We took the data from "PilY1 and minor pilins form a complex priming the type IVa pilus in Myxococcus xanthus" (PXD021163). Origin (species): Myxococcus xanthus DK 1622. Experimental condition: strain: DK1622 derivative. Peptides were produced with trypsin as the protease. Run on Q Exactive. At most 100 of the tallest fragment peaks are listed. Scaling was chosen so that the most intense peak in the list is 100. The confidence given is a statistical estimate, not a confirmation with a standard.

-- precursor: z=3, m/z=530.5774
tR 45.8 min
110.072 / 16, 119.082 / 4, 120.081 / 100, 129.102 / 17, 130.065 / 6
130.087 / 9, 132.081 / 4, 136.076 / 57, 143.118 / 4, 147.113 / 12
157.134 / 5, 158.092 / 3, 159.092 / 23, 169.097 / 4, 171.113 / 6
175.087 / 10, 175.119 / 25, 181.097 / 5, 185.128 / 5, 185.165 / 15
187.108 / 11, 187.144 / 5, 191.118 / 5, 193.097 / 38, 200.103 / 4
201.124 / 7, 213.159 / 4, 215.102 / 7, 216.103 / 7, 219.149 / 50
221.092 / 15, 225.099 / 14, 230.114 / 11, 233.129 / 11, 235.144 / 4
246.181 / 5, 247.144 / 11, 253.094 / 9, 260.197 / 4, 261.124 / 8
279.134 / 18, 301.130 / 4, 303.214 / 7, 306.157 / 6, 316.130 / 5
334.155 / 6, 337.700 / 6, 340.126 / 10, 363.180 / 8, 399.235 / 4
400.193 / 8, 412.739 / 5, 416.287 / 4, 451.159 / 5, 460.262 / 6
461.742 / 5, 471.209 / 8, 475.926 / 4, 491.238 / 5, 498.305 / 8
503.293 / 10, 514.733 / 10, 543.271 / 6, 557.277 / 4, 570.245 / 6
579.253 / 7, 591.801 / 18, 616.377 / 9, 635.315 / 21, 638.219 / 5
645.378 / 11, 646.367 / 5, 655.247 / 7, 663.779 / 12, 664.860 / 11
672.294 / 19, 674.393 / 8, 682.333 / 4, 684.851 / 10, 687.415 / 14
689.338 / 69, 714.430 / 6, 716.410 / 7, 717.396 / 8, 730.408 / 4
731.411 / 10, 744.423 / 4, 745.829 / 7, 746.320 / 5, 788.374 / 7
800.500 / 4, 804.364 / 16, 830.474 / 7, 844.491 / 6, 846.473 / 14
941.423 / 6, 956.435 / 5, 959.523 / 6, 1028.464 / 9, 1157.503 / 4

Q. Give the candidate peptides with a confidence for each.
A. {"VFWESHDPTQGMR": 0.99}

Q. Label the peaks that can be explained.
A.
110.072: immonium H
120.081: immonium F
158.092: y1-NH3
159.092: immonium W
175.119: y1
219.149: a2
247.144: b2
306.157: y2
340.126: internal SHD
363.180: y3
471.209: y8^2
491.238: y4
514.733: y9^2
570.245: y10-H2O^2
579.253: y10^2
663.779: y11-NH3^2
672.294: y11^2
689.338: y6
745.829: y12^2
804.364: y7
941.423: y8
1028.464: y9
1157.503: y10
Probable co-eluting peptide: LREVFAQDNVAVVK/3 at m/z 529.97, with y1 147.113, y2 246.181, b3 399.235, y4 416.287, b4 498.305, b6 716.410, y7 744.423